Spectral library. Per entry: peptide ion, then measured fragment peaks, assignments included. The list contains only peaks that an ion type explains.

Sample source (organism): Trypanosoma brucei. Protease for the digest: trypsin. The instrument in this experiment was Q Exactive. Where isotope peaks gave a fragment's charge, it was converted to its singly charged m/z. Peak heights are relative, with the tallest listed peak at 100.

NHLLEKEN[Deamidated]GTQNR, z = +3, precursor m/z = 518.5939
Mz: 102.06 i: 11 label: imm. E
Mz: 110.07 i: 41 label: imm. H
Mz: 175.12 i: 17 label: y1+
Mz: 224.11 i: 10 label: a2+
Mz: 235.08 i: 48 label: b2-NH3+
Mz: 252.11 i: 53 label: b2+
Mz: 289.16 i: 6 label: y2+
Mz: 348.17 i: 6 label: b3-NH3+
Mz: 365.19 i: 23 label: b3+
Mz: 417.22 i: 5 label: y3+
Mz: 480.58 i: 10 label: y12+++
Mz: 512.92 i: 8 label: parent-NH3+++
Mz: 538.75 i: 4 label: y9++
Mz: 575.29 i: 100 label: y5+
Mz: 607.32 i: 18 label: b5+
Mz: 651.83 i: 15 label: y11++
Mz: 690.32 i: 72 label: y6+
Mz: 819.36 i: 27 label: y7+
Confidence in the match: 0.99